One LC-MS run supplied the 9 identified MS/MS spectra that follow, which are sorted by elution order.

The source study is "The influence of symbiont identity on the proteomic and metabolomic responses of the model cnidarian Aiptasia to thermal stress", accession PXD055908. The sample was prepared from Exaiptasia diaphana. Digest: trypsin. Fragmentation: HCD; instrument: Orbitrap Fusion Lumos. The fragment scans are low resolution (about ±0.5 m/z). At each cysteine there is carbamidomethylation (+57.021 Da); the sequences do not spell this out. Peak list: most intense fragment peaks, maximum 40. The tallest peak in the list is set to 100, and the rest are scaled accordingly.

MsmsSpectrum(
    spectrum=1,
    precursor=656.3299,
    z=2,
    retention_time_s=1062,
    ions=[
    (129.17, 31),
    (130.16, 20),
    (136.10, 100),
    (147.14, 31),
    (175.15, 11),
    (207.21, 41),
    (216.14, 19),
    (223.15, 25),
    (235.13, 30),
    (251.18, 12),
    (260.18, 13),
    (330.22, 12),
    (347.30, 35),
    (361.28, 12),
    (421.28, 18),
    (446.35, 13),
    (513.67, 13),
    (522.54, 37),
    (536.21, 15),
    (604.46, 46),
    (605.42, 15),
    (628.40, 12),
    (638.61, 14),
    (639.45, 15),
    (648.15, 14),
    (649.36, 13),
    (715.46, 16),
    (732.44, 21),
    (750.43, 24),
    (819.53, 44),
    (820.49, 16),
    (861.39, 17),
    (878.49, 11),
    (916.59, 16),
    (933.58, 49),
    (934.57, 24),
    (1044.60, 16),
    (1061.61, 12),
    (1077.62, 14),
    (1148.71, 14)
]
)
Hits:
- YSQNSQGTVSIK, 99%
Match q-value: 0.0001
Protein match: Uncharacterized protein (A0A913Y2I3)
Residues whose order the peaks leave open: G7-T8
Ions assigned: {"129.17": "y1-18", "147.14": "y1", "223.15": "a2", "251.18": "b2", "260.18": "y2", "330.22": "y3-17", "347.30": "y3", "361.28": "b3-18", "446.35": "y4", "522.54": "y10-18^2+", "604.46": "y6", "605.42": "y6 13C", "715.46": "y7-17", "732.44": "y7", "819.53": "y8", "820.49": "y8 13C", "916.59": "y9-17", "933.58": "y9", "934.57": "y9 13C", "1044.60": "y10-17", "1061.61": "y10", "1148.71": "y11"}

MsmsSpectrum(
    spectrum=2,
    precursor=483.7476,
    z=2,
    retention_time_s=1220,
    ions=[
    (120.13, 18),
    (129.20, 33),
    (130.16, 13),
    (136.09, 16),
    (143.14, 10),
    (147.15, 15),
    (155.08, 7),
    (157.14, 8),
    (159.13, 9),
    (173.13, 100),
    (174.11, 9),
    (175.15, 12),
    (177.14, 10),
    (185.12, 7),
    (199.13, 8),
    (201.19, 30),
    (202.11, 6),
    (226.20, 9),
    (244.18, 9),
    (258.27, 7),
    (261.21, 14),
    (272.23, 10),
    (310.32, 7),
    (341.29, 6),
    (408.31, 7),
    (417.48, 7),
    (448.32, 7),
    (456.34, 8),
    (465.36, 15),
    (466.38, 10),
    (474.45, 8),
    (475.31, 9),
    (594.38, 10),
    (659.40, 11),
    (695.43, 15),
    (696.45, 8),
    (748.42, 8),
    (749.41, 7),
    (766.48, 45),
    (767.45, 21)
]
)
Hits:
- SIATEGFNK, 99%
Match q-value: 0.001
Protein match: Heat shock protein 60 (A0A913XXE1)
Residues whose order the peaks leave open: S1-I2
Ions assigned: {"120.13": "imm F", "129.20": "y1-18", "147.15": "y1", "173.13": "a2", "201.19": "b2", "244.18": "a3 or y2-17", "261.21": "y2", "272.23": "b3", "408.31": "y3", "448.32": "y4-17", "465.36": "y4", "594.38": "y5", "695.43": "y6", "696.45": "y6 13C", "748.42": "y7-18", "766.48": "y7", "767.45": "y7 13C"}

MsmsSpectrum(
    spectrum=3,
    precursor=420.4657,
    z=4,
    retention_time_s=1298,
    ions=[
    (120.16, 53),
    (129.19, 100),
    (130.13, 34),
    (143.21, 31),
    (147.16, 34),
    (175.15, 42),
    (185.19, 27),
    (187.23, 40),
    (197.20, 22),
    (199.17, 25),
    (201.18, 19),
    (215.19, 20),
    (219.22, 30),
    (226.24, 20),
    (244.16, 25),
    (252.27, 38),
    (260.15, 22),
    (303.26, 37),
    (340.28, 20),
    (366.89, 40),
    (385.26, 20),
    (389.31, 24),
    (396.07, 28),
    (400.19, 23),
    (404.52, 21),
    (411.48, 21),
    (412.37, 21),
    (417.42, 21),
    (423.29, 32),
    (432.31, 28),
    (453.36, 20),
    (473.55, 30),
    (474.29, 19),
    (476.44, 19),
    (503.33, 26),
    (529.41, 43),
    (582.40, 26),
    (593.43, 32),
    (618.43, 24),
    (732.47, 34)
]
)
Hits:
- M[Oxidation]NTLKETLNDAEKR, 99%
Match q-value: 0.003
Protein match: Tropomyosin (A0A913Y901)
Residues whose order the peaks leave open: M1-T7
Ions assigned: {"120.16": "a1", "175.15": "y1", "244.16": "b2-18", "252.27": "y4^2+", "303.26": "y2", "366.89": "y6^2+", "423.29": "y7^2+", "432.31": "y3", "503.33": "y4", "618.43": "y5", "732.47": "y6"}

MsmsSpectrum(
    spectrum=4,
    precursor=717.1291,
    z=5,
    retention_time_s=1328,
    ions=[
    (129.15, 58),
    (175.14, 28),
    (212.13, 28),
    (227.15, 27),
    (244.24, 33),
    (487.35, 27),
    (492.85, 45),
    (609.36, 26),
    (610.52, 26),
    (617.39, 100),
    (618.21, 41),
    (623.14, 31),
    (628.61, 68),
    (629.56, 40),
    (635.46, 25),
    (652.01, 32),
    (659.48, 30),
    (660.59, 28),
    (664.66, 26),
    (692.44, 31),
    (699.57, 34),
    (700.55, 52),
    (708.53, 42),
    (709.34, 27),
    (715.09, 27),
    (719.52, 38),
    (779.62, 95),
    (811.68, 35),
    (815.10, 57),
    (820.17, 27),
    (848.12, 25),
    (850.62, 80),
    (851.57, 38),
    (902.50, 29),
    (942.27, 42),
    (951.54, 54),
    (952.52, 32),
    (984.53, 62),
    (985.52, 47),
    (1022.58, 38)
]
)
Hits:
- KEGEEEKPAEATEEAAPEQEAASGEPPKEEEGAK, 90%
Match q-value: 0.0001
Protein match: Failed axon connections protein (A0A913XQ18)
Residues whose order the peaks leave open: K1-E13, P17-E20, A21-E25, P26-K34
Ions assigned: {"129.15": "y1-18", "492.85": "y9^2+", "628.61": "y18^3+", "652.01": "y19^3+", "700.55": "y14^2+", "715.09": "b13^2+", "779.62": "b14^2+", "815.10": "b15^2+", "850.62": "b16^2+", "942.27": "y18^2+", "984.53": "y9", "985.52": "y9 13C"}

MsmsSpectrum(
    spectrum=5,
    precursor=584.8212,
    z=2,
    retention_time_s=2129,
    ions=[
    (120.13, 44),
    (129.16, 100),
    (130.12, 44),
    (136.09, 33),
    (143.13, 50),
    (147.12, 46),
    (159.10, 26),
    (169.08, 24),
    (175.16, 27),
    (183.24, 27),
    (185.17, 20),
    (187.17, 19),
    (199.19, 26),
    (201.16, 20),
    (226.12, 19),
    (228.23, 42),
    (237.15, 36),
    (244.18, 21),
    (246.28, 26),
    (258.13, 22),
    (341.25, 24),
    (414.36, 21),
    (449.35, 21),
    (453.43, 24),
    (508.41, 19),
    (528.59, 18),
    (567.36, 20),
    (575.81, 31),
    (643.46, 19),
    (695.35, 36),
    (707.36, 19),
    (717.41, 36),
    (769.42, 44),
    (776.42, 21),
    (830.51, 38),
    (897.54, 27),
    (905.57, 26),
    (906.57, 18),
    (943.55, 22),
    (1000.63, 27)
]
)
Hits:
- GTIKFNDFVK, 99%
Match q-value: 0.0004
Protein match: EF-hand domain-containing protein (A0A913YXA9)
Residues whose order the peaks leave open: G1-T2, F5-N6
Ions assigned: {"120.13": "imm F", "129.16": "y1-18", "147.12": "y1", "159.10": "b2", "228.23": "y2-18", "244.18": "a3", "246.28": "y2", "449.35": "y7^2+", "508.41": "y4", "575.81": "parent-18^2+", "643.46": "b6-18", "769.42": "y6", "776.42": "b7", "897.54": "y7", "905.57": "b8-18", "906.57": "b8-18 13C"}

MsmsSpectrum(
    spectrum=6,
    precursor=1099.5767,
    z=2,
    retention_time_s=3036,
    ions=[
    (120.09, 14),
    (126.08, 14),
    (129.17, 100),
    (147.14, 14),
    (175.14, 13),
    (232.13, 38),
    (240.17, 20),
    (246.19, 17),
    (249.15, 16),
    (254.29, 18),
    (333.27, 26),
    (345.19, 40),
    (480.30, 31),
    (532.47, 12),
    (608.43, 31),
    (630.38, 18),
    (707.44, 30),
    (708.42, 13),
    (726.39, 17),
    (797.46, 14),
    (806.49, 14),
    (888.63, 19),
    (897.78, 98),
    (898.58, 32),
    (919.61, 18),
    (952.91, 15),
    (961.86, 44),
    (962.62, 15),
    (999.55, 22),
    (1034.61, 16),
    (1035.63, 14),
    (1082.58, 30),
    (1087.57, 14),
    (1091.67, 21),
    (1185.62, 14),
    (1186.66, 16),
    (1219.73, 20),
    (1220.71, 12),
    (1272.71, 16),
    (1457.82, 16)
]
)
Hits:
- FEKPFSNEGKDLVVQFSVK, 99%
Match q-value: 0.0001
Protein match: Calreticulin (A0A913X949)
Residues whose order the peaks leave open: F1-E2, P4-E8, G9-K10
Ions assigned: {"129.17": "y1-18", "147.14": "y1", "246.19": "y2", "249.15": "a2", "333.27": "y3", "480.30": "y4", "608.43": "y5", "707.44": "y6", "806.49": "y7", "888.63": "y16-18^2+", "897.78": "y16^2+", "919.61": "y8", "961.86": "y17^2+", "1034.61": "y9", "1219.73": "y11", "1220.71": "y11 13C"}

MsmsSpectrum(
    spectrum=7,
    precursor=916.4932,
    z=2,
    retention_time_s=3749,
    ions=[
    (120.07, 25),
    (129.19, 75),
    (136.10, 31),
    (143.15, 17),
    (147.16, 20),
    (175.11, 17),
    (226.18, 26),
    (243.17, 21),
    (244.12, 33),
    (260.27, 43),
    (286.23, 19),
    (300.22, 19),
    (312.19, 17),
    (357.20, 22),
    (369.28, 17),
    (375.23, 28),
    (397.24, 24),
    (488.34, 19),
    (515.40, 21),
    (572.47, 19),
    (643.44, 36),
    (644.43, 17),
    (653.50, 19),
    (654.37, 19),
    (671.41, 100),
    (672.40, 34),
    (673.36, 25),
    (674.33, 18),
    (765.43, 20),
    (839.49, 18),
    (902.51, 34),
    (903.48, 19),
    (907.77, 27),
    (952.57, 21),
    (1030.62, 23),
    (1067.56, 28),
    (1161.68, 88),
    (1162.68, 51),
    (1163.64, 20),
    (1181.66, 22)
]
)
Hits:
- KGLSEGVPALDNYLDKL, 99%
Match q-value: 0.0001
Protein match: Tr-type G domain-containing protein (A0A913XE96)
Residues whose order the peaks leave open: K1-E5, G6-V7, P8-A9, K16-L17
Ions assigned: {"136.10": "imm Y", "243.17": "y2-17", "260.27": "y2", "357.20": "y3-18", "369.28": "b4-17", "375.23": "y3", "488.34": "y4", "515.40": "b5", "572.47": "b6 or y10-18^2+", "643.44": "a7", "653.50": "b7-18", "654.37": "b7-17", "671.41": "b7", "672.40": "b7 13C", "765.43": "y6", "839.49": "b9", "907.77": "parent-18^2+", "952.57": "b10", "1067.56": "b11", "1161.68": "y10", "1162.68": "y10 13C", "1181.66": "b12"}

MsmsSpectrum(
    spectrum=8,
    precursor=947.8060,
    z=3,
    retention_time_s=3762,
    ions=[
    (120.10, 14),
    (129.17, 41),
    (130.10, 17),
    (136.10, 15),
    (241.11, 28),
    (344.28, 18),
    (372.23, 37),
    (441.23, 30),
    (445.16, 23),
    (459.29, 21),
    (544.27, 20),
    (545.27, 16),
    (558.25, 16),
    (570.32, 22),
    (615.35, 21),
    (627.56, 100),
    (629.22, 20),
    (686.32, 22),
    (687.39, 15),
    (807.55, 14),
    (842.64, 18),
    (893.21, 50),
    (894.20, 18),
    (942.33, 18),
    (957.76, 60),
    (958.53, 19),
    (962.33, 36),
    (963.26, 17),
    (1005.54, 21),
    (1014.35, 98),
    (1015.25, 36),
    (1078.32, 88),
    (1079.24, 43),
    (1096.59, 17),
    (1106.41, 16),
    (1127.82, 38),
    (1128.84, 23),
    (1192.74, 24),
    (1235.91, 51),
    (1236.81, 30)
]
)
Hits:
- [Acetyl]-SEISEVKLETAPFDARFPYTNQTR, 90%
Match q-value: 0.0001
Protein match: Cytochrome c oxidase subunit (A0A913Y9A2)
Residues whose order the peaks leave open: S1-I3, P12-D14, A15-R24
Ions assigned: {"120.10": "imm F", "136.10": "imm Y", "241.11": "b2-18", "344.28": "a3 or b6^2+", "372.23": "b3", "441.23": "b4-18", "459.29": "b4", "570.32": "b5-18", "615.35": "b11^2+", "627.56": "y10^2+", "842.64": "y14^2+", "893.21": "y15^2+", "957.76": "y16^2+", "1014.35": "y17^2+", "1078.32": "y18^2+", "1127.82": "y19^2+", "1235.91": "y21^2+"}

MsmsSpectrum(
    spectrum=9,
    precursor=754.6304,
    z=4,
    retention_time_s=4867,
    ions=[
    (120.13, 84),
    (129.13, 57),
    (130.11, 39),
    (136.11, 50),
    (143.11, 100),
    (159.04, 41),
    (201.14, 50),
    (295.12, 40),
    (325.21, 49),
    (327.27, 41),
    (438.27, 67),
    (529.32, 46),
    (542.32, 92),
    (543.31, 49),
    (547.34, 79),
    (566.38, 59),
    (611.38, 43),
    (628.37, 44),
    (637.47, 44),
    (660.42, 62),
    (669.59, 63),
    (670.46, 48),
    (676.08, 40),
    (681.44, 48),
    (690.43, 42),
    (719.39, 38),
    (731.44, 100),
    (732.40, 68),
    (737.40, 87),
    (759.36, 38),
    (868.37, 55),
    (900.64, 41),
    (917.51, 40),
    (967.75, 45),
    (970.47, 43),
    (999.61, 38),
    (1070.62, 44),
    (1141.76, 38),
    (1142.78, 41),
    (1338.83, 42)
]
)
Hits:
- QLQQLEDDLDAAESKLAETSVALAEAEK, 90%
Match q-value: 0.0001
Protein match: Tropomyosin (A0A913Y901)
Residues whose order the peaks leave open: Q1-L5, E6-D8, L9-E18, S20-V21, A24-K28
Ions assigned: {"129.13": "y1-18", "547.34": "y5", "611.38": "b5", "660.42": "y6", "731.44": "y7", "917.51": "y9", "970.47": "b8", "999.61": "b18^2+"}